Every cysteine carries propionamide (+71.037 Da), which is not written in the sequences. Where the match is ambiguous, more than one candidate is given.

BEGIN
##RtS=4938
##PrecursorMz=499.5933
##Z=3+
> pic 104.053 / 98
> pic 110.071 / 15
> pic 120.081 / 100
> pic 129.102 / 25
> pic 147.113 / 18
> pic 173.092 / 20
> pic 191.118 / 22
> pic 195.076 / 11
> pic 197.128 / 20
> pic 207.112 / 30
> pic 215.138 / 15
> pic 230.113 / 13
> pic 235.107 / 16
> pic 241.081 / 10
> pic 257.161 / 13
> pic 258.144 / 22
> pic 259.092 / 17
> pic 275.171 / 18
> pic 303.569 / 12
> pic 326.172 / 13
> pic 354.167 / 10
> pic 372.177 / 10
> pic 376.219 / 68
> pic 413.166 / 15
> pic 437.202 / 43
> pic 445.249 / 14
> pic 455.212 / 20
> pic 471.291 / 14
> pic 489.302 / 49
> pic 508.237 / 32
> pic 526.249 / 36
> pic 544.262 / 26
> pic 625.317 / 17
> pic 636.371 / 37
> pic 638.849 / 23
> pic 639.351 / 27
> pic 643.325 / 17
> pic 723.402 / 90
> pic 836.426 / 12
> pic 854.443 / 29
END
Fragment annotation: y1 at 147.113 | y2 at 275.171 | y3 at 376.219 | y4 at 489.302 | y5 at 636.371 | y6 at 723.402 | y7 at 854.443 | b2 at 259.092 | b3 at 372.177 | b5 at 544.262 | b6 at 643.325 | y1-H2O at 129.102 | y2-H2O at 257.161 | y2-NH3 at 258.144 | y4-H2O at 471.291 | y7-H2O at 836.426 | b2-H2O at 241.081 | b3-H2O at 354.167 | b4-H2O at 455.212 | b5-H2O at 526.249 | b6-H2O at 625.317 | internal TA at 173.092 | internal LT-H2O at 197.128 | internal SF-CO at 207.112 | internal LT at 215.138 | internal TQ at 230.113 | internal SF at 235.107 | imm(M) at 104.053 | imm(F) at 120.081
Peptide: EELTAVMSFLTQK
P(correct): 0.99
Formula: C66H109N15O22S | Monoisotopic mass: 1495.7592 Da | Precursor neutral mass: 1495.758 Da

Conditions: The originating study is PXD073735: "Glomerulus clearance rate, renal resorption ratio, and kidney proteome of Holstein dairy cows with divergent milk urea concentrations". The material is from Bos taurus. Conditions of this sample: strain: German Holstein; material: kidney cortex and medulla; medium: total mixed ration, 15% crude protein. The protease used was trypsin. Measurements were performed with Q Exactive HF as the instrument.